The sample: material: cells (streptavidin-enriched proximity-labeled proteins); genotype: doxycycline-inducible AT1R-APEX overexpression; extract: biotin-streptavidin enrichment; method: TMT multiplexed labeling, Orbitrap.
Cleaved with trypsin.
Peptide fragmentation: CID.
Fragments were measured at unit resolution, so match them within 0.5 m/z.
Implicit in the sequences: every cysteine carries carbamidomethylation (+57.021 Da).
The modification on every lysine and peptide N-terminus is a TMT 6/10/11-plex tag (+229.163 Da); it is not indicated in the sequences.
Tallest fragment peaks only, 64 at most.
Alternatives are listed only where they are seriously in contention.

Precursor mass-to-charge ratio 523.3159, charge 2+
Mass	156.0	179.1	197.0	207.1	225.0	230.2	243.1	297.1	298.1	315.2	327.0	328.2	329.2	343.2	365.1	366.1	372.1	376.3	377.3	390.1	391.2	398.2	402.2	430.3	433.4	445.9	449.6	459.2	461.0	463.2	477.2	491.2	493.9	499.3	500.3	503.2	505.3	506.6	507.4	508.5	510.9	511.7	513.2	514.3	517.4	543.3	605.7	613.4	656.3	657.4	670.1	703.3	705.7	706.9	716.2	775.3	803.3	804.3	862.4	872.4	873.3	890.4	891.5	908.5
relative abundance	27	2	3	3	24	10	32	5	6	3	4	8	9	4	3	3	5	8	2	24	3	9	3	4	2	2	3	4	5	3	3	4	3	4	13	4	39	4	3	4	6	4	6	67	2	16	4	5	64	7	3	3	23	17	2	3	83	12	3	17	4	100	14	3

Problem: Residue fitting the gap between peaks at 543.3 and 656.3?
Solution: That is a gap of 113.0, so it matches leucine or isoleucine (L/I) (residue mass 113.1).

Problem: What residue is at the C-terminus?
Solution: H = histidine.

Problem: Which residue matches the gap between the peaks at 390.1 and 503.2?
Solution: The distance between the peaks is 113.1, which fits the residue mass of leucine or isoleucine (L/I), 113.1.

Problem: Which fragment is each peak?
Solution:
156.0: y1
243.1: y2
390.1: y3
503.2: y4
703.3: y6
343.2: b1
430.3: b2
543.3: b3
656.3: b4
803.3: b5
890.4: b6
225.0: y2-H2O
372.1: y3-H2O
872.4: b6-H2O
315.2: a1
402.2: a2
514.3: p-H2O++
391.2: y3 iso1
657.4: b4 iso1
804.3: b5 iso1
873.3: b6-H2O iso1
891.5: b6 iso1

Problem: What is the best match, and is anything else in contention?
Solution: LSLIFSH (0.99)

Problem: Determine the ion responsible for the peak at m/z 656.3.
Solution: The peak at m/z 656.3 is b4: the first 4 residues (LSLI), charge 1+.

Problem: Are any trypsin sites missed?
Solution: No, none.